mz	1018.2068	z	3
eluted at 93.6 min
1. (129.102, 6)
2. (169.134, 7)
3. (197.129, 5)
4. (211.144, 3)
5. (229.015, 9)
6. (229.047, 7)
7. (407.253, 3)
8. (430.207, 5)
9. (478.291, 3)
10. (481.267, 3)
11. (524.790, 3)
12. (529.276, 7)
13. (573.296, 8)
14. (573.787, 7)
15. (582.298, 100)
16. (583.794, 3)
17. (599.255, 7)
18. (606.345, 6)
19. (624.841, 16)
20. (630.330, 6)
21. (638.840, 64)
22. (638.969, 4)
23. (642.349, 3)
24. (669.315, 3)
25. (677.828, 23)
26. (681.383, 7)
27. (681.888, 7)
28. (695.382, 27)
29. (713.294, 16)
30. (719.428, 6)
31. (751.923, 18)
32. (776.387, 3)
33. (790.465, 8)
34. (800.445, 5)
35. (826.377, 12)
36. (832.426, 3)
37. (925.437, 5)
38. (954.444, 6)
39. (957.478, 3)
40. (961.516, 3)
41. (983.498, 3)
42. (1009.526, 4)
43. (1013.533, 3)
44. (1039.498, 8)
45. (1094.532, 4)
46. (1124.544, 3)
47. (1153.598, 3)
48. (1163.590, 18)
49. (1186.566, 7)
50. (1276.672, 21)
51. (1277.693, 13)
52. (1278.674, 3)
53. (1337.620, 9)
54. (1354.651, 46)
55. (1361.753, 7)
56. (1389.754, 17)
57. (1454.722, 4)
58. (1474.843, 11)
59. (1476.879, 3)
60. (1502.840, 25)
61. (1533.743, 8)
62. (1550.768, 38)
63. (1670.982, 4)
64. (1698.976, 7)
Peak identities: y9 = 961.516 | y9^2 = 481.267 | y13 = 1389.754 | y13^2 = 695.382 | y18^2 = 1013.533 | b14^2 = 832.426 | b22^2 = 1276.672 | b9-18 = 1009.526
First choice: KFRQQPNAGKKQDHTIVDTVLM[Oxidation]APRSA - uncertain, 45%; or EKEREREKERELERSVKLAQEGRAP - outside chance, 20%
Precursor neutral mass: 3051.599 Da

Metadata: Sample: Homo sapiens. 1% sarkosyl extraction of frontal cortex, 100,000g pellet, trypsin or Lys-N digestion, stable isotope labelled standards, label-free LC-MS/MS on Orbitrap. Experimental condition: material: frontal cortex; clinical group: Alzheimer's disease. Proteins were proteolysed with Lys-N. Instrument = Orbitrap Eclipse; fragmentation = HCD.